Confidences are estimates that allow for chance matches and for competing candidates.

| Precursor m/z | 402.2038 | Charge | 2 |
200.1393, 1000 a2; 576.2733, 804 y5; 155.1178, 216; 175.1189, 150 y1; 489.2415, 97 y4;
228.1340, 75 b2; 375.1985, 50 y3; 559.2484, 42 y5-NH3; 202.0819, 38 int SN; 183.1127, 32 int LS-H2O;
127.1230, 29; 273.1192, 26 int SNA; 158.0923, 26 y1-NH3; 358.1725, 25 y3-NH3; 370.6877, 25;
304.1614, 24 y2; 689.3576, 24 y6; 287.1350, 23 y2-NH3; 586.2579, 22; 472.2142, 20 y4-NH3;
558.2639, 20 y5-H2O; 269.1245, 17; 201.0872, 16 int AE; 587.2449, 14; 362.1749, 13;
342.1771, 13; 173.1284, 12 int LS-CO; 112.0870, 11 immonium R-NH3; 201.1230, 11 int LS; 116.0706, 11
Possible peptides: {"[Carbamidomethyl]-GLSNAER": "highly likely, 90%"}
Modified residues: carbamidomethylation on the N-terminus
Formula: C31H54N12O13
Theoretical neutral mass: 802.3933 Da
Intensity explained: 88%
Backbone bonds with an ion: 6 of 6
Measured neutral mass: 802.393 Da
Order not fixed by the main ion series: none

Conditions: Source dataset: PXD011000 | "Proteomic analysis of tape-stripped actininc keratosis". The sample under study is from Homo sapiens. Tape-stripped stratum corneum; RapiGest extraction with sonication and heating, TCEP reduction, iodoacetamide alkylation, trypsin digestion, Oasis HLB desalting; label-free LC-MS/MS on Q Exactive. Experimental condition: material: skin stratum corneum (tape strip); clinical group: normal skin. Peptides were generated by digestion with trypsin. Peptides were fragmented with HCD and the spectra were recorded on Q Exactive.